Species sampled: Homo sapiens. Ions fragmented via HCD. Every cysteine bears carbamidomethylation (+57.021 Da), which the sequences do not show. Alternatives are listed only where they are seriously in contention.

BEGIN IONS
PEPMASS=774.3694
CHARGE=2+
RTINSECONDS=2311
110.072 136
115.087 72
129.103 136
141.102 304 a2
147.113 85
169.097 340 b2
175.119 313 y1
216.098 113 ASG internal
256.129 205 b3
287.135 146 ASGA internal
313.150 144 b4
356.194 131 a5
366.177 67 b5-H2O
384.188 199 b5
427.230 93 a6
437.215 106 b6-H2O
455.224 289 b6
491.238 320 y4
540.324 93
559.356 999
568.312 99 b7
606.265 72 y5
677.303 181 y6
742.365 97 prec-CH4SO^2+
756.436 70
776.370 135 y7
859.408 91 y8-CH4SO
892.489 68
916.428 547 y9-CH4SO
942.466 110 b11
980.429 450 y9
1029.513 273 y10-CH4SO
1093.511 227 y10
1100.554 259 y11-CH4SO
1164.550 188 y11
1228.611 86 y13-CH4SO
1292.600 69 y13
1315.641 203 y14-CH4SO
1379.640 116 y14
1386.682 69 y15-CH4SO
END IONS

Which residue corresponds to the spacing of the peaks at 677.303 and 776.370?
A residue mass of 99.068, that of valine (V), matches the observed gap of 99.067.

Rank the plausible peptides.
PASGAALGM[+15.9949]VADCGVR
Confidence: 99%

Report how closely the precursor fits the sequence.
Calc. m/z 774.3689, error +0.7 ppm.

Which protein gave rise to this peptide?
Succinate-semialdehyde dehydrogenase, mitochondrial (ALDH5A1, P51649), residues 81 to 96.

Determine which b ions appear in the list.
b2, b3, b4, b5, b6, b7 and b11.